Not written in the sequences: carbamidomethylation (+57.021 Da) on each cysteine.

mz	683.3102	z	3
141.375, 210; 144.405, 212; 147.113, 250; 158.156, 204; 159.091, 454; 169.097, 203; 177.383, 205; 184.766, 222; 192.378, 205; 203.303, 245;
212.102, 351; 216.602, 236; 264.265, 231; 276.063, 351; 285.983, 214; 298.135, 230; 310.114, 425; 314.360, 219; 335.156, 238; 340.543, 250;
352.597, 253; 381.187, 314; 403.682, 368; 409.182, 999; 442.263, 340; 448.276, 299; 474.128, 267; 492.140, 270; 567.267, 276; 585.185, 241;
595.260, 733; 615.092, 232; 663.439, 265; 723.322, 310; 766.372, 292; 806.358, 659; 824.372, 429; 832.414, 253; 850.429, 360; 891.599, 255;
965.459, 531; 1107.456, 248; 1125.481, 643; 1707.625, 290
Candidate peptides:
#1 HGDVWQTVCDTDWTLSK, probability 0.99
PTMs: only the fixed ones
Error: -0.9 ppm
Bond coverage: 10 of 16
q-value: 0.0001
Neutral mass: 2046.909 Da
Order not shown by the fragments: H1-D3, T11-W13, T14-S16
Peak labels:
y(1)	147.113
y(4)	448.276
y(7)	850.429
y(8)	965.459
y(9)	1125.481
b(3)	310.114
b(4)	409.182
b(5)	595.260
b(5)^2	298.135
b(6)	723.322
b(7)	824.372
y(7)-H2O	832.414
b(7)-H2O	806.358
b(7)-H2O^2	403.682
a(4)	381.187
a(5)	567.267
internal-CD	276.063
internal-CDTD	492.140
Imm-W	159.091

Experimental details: The sample was taken from Sparus aurata. Sample details: material: liver; trial: net handling; time: 45 days. Enzymatic digestion was performed using trypsin. Recorded on Q Exactive.